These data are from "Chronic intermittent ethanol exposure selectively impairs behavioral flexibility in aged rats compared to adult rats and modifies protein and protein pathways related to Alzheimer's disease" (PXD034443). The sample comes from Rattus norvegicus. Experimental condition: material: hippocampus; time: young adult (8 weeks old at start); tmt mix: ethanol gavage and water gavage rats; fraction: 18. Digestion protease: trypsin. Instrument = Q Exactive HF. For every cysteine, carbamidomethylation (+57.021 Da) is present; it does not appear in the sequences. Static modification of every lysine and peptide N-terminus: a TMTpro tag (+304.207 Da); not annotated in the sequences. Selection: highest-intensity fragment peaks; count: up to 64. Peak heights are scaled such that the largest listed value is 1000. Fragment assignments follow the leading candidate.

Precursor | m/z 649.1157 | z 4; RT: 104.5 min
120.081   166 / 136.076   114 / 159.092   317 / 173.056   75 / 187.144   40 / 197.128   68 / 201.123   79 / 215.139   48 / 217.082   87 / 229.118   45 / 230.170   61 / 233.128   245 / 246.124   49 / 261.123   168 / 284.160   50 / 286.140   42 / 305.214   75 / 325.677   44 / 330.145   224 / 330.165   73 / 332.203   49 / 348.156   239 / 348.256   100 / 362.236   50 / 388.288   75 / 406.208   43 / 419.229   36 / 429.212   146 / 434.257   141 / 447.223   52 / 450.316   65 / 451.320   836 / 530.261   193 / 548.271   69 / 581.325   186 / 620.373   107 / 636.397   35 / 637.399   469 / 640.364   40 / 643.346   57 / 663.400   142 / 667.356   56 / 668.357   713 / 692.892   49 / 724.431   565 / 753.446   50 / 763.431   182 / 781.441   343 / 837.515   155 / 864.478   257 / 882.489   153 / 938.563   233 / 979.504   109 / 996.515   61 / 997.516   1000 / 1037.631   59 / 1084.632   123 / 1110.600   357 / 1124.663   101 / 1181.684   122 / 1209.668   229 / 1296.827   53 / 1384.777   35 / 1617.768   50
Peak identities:
  451.320 y1
  637.399 y2
  724.431 y3
  837.515 y4
  938.563 y5
  1037.631 y6
  1124.663 y7
  1384.777 y9
  692.892 y9++
  434.257 b1
  581.325 b2
  668.357 b3
  781.441 b4
  882.489 b5
  997.516 b6
  1110.600 b7
  1209.668 b8
  620.373 y2-NH3
  763.431 b4-H2O
  864.478 b5-H2O
  979.504 b6-H2O
  640.364 a3
  753.446 a4
  187.144 IT-CO internal
  197.128 VP internal
  201.123 SI internal
  215.139 IT internal
  217.082 TD internal
  229.118 DL internal
  233.128 PY-CO internal
  261.123 PY internal
  330.145 PYS-H2O internal
  330.165 ITD internal
  348.156 PYS internal
  447.223 VPYS internal
  548.271 PYSVT internal
  120.081 imm. F
  136.076 imm. Y
  159.092 imm. W
  305.214 cleaved tag
Match: EFSITDLVPYSVTLSWK (confidence 99%)
Calculated monoisotopic mass: 2592.4336 Da | Error: +0.0 ppm | Explained intensity: 83% | Backbone bonds with an ion: 15 of 16 | From protein: Heat shock 70 kDa protein 4L (Hspa4l, F7F2F3) | Residues: 570-586 | Measured neutral mass: 2592.434 Da